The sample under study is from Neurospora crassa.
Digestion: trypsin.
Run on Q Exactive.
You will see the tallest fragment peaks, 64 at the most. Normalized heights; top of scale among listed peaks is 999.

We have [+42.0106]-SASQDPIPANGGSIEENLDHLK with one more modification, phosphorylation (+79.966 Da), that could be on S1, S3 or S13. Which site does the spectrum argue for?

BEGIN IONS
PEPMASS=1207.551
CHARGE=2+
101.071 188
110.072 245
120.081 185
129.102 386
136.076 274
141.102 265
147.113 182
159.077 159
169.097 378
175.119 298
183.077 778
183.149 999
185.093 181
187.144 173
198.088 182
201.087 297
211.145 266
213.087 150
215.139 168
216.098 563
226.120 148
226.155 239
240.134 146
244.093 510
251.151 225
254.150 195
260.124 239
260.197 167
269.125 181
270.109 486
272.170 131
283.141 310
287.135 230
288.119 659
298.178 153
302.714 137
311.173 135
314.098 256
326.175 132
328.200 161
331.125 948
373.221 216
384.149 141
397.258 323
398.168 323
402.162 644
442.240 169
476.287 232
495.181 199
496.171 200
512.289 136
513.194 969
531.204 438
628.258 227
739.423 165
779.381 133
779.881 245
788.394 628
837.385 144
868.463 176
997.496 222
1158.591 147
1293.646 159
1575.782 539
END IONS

Take b3 at 288.119, b5 at 531.204 and b6 at 628.258: this evidence fits S13 and not S3. b2 at 201.087, b3 at 288.119 and b5 at 531.204 can be matched with the modification on S13, but not with it on S1. The modification resides on S13; written in full, [+42.0106]-SASQDPIPANGGS[+79.9663]IEENLDHLK.

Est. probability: 99%
Assignments: 101.071 is immonium Q, 110.072 is immonium H, 129.102 is y1-H2O, 147.113 is y1, 183.077 is b2-H2O, 201.087 is b2, 260.124 is a3, 260.197 is y2, 269.125 is int(ASQ-H2O), 270.109 is b3-H2O, 283.141 is int(PAN), 287.135 is int(ASQ), 288.119 is b3, 331.125 is int(SQD), 397.258 is y3, 398.168 is b4-H2O, 402.162 is int(ASQD), 512.289 is y4, 513.194 is b5-H2O, 531.204 is b5, 628.258 is b6, 788.394 is y15-H3PO4^2, 837.385 is y15^2, 868.463 is y7, 997.496 is y8, 1293.646 is y12-H3PO4, 1575.782 is y15-H3PO4